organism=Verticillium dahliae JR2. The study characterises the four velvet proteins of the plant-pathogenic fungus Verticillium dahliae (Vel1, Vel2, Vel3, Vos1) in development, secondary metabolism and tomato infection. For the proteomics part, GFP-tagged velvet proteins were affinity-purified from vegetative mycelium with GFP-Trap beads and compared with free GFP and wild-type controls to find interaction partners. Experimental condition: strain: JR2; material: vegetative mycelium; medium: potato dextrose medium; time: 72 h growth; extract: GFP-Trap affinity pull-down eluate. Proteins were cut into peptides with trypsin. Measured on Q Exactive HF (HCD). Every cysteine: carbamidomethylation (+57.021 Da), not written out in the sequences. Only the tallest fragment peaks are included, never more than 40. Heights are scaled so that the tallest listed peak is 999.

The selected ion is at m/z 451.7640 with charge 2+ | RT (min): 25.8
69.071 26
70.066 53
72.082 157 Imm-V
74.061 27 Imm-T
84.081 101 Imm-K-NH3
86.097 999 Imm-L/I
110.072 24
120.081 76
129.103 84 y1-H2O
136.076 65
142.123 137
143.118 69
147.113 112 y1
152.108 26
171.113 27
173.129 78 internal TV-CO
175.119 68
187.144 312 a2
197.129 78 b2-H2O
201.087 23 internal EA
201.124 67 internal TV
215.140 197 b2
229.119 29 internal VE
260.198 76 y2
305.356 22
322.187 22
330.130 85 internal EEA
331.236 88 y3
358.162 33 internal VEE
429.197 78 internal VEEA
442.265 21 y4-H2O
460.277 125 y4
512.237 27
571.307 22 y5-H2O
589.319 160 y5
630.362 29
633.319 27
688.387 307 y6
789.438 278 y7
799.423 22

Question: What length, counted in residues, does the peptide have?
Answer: 8 residues.

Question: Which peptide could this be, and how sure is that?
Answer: ITVEEALK
Estimated confidence: 99%

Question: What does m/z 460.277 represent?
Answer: The peak at m/z 460.277 is y4: the last 4 residues (EALK), charge 1+.

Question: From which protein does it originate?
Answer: mitogen-activated protein kinase (vmk1, Q5EKM7), residues 300 to 307 (other genes whose proteins hold it: 2).